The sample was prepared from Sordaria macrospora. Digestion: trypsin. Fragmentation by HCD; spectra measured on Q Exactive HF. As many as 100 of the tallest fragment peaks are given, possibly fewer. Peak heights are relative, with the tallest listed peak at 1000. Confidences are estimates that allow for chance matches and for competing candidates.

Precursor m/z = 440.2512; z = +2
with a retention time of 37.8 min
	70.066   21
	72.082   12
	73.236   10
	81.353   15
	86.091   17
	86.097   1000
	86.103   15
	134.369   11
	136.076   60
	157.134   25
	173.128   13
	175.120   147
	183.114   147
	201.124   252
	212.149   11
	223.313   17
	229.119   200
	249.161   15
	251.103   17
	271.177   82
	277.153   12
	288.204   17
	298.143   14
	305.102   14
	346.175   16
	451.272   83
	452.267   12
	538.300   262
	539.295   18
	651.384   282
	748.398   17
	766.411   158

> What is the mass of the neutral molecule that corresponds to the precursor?
The m/z less the proton mass (1.00728), all multiplied by 2, is 878.488 Da.

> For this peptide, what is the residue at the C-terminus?
R = arginine.

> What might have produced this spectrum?
LDLSYIR, probability 99%

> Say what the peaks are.
immonium L/I (86.097); immonium Y (136.076); y1 (175.120); a2 (201.124); b2 (229.119); internal YI-CO (249.161); internal SY (251.103); y2-NH3 (271.177); internal YI (277.153); y2 (288.204); y3 (451.272); y4 (538.300); y5 (651.384); y6-H2O (748.398); y6 (766.411)